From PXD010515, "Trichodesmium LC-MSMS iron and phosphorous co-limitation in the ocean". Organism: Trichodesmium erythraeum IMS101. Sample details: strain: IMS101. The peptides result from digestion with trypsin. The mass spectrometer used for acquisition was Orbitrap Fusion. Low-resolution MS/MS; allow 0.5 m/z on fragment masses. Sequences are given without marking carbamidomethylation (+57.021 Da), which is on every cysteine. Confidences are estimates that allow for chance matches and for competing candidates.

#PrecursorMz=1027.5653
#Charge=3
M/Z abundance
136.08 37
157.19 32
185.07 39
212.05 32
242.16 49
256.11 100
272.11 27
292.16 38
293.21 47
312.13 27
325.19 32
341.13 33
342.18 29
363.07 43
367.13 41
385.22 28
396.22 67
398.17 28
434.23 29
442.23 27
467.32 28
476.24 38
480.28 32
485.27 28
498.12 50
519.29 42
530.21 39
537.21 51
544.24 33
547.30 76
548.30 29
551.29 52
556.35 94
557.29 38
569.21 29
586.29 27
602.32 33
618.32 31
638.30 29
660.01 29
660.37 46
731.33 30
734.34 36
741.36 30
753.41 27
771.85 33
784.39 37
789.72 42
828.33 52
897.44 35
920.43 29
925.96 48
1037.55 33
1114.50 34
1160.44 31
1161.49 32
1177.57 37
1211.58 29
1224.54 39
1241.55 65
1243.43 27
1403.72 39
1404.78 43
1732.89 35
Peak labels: 256.11 [b3], 556.35 [y5], 547.30 [b5], 1241.55 [y11], 242.16 [y2-H2O], 660.37 [b6], 530.21 [b5-NH3], 185.07 [b2], 557.29 [y5 isotope], 136.08 [imm(Y)], 784.39 [y14(2+) or y22(3+)], 734.34 [y13(2+)], 897.44 [y8], 157.19 [a2], 731.33 [b7], 1211.58 [y23(2+)], 920.43 [b18(2+)], 548.30 [b5 isotope], 442.23 [y4-NH3]
Ranking:
1. AIAYQLALQTVLGTAVLLQESGM[Oxidation]HPAQLK [probable]
Modifications: oxidation on M23
Protein: Pyrroline-5-carboxylate reductase (proC, Q10V93)
Location: 204-232
Stretches of unproven order: A1-I2, Y4-Q5, L8-V16, Q19-S21, G22-H24, P25-K29